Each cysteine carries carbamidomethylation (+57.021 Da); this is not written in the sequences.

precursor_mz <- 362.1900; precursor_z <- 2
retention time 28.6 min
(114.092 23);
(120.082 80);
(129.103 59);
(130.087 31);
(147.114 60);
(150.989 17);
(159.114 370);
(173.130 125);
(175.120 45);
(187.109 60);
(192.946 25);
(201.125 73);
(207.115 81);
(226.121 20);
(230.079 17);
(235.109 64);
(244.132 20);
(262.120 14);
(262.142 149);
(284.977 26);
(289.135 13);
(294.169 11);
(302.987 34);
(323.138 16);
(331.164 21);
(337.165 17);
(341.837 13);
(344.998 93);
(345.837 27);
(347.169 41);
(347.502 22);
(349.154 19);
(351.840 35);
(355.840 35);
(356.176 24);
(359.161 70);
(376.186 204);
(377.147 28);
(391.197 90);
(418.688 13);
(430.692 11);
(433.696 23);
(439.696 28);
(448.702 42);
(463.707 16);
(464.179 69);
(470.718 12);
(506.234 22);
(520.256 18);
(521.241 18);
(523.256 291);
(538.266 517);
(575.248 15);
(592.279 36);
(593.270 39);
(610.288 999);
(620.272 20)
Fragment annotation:
y1 +K	147.114
y2 +D	262.142
y3 +N	376.186
y4 +F	523.256
y5 +S	610.288
b2 +IS	201.125
y1-H2O	129.103
y1-NH3	130.087
y2-H2O	244.132
y3-NH3	359.161
y4-NH3	506.234
y5-H2O	592.279
a2	173.130
int. SF-CO	207.115
int. ND	230.079
int. SF	235.109
int. FN	262.120
int. SFN	349.154
int. FND	377.147
int. SFND	464.179
imm F	120.082
Rank 1: ISFNDK
Est. probability: 0.99
Alternatives: nothing close
PTMs: none | Neutral mass: 722.365 Da

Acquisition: Origin (species): Homo sapiens. Digestion was done with trypsin. Note that fragmentation was by HCD.